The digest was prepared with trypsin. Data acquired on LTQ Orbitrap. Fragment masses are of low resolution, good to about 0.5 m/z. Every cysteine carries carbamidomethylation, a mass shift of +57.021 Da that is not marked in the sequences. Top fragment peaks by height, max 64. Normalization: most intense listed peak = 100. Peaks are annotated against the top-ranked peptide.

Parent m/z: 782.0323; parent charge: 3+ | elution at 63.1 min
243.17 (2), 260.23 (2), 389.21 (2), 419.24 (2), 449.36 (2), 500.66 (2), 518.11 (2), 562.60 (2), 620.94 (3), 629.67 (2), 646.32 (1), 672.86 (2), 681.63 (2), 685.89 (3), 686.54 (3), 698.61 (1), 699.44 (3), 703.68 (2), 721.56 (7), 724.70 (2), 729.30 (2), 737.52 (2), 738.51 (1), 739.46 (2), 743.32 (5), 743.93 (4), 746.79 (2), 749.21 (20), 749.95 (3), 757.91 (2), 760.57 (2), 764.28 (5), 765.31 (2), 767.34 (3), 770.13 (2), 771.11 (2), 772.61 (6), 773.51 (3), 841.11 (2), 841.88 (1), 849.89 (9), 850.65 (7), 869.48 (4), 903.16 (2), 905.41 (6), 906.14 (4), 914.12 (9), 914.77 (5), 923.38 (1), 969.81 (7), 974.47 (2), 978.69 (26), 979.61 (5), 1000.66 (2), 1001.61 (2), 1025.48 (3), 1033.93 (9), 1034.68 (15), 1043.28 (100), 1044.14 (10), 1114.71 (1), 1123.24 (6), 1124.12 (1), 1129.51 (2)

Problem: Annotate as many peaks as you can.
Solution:
- b2, 260.23
- y4, 449.36
- y12^2, 685.89
- y6, 699.44
- y13^2, 721.56
- y19^3, 749.21
- y15^2, 849.89
- y8, 869.48
- y16^2, 914.12
- y17^2, 978.69
- y9, 1000.66
- y18-H2O^2, 1033.93
- y18^2, 1043.28
- y19^2, 1123.24

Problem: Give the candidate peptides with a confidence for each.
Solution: VCEEQEQALQEMGLHLSQSK, secure, 99%